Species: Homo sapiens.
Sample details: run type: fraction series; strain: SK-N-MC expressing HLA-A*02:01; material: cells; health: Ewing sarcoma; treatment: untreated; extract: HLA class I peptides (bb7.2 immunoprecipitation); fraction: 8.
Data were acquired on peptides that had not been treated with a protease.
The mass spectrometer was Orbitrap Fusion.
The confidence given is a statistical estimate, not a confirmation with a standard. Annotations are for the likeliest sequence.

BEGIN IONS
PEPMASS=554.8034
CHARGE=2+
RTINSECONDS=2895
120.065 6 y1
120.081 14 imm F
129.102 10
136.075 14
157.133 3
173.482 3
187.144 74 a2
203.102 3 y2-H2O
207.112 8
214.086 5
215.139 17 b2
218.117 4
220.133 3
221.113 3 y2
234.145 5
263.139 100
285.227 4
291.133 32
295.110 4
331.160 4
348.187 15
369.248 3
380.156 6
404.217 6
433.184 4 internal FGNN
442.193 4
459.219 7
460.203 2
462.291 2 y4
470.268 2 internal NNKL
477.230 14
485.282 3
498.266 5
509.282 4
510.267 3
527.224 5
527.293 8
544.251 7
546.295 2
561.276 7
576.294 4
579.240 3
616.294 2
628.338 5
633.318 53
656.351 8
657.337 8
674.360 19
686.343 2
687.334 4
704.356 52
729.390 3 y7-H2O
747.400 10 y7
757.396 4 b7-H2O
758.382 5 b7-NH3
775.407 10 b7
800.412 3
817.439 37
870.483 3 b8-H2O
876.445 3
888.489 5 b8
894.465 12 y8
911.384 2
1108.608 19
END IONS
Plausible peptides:
1) TLFGNNKLTT | 0.99
Modifications: none
Bond coverage: 6 of 9
Measured neutral mass: 1107.592 Da
Residues whose order the peaks leave open: T1-L2, G4-N6